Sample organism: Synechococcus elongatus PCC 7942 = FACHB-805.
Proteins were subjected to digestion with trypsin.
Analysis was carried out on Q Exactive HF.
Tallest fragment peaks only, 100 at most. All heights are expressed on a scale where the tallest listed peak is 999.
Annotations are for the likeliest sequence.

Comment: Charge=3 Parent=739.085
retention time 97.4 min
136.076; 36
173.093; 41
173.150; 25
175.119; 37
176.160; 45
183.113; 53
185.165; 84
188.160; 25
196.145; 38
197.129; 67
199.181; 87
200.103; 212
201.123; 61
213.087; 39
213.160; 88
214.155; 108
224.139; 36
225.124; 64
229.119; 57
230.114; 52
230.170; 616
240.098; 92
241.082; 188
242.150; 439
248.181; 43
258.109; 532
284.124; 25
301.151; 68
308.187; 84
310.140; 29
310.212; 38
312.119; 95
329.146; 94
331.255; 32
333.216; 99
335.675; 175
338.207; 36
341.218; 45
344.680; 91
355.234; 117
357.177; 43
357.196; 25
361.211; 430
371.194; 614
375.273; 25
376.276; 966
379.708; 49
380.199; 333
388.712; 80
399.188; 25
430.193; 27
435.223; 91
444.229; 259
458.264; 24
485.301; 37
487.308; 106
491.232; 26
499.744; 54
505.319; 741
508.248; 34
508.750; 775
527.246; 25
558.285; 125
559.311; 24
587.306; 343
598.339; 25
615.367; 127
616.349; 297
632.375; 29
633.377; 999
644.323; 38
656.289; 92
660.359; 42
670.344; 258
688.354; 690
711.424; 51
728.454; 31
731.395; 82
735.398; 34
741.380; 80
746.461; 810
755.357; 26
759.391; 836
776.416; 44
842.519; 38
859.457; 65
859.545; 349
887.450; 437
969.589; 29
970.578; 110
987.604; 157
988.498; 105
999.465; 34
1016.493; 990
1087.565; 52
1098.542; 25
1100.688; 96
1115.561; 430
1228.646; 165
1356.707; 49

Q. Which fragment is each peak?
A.
- y1, 376.276
- y2, 505.319
- y3, 633.377
- y4, 746.461
- y5, 859.545
- y6, 987.604
- y7, 1100.688
- b1, 361.211
- b2, 458.264
- b3, 587.306
- b4, 688.354
- b5, 759.391
- b6, 887.450
- b7, 1016.493
- b8, 1115.561
- b9, 1228.646
- b10, 1356.707
- y2-H2O, 487.308
- y3-H2O, 615.367
- y3-NH3, 616.349
- y3-H2O++, 308.187
- y4-H2O, 728.454
- y5-NH3, 842.519
- y6-H2O, 969.589
- y6-NH3, 970.578
- y6-H2O++, 485.301
- b4-H2O, 670.344
- b5-H2O, 741.380
- b7-NH3, 999.465
- b8-NH3, 1098.542
- a1, 333.216
- a3, 559.311
- a4, 660.359
- a5, 731.395
- a6, 859.457
- a7, 988.498
- a8, 1087.565
- internal-TA, 173.093
- internal-VL-CO, 185.165
- internal-AQ, 200.103
- internal-EV-CO, 201.123
- internal-VL, 213.160
- internal-LQ-CO, 214.155
- internal-EV, 229.119
- internal-QE-CO, 230.114
- internal-QE-H2O, 240.098
- internal-LQ, 242.150
- internal-QE, 258.109
- internal-TAQ, 301.151
- internal-AQE, 329.146
- internal-VLQ, 341.218
- internal-LQL, 355.234
- internal-QEV, 357.177
- internal-IQE, 371.194
- internal-PETA, 399.188
- internal-ETAQ, 430.193
- internal-PETAQ, 527.246
- internal-PETAQE, 656.289
- whole tag, 230.170

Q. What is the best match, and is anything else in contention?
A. [TMT6plex]-MPETAQEVLQLIQEK[TMT6plex], 0.99

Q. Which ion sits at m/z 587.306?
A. The signal at m/z 587.306 is annotated b3: the first 3 residues (MPE), charge 1+.

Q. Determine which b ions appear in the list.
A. b1, b2, b3, b4, b5, b6, b7, b8, b9 and b10.

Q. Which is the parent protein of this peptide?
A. Glutamine synthetase (Synpcc7942_2156, Q31L83), residues 1 to 15 (shared; other genes: 2).

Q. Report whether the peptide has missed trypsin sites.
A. No site was missed.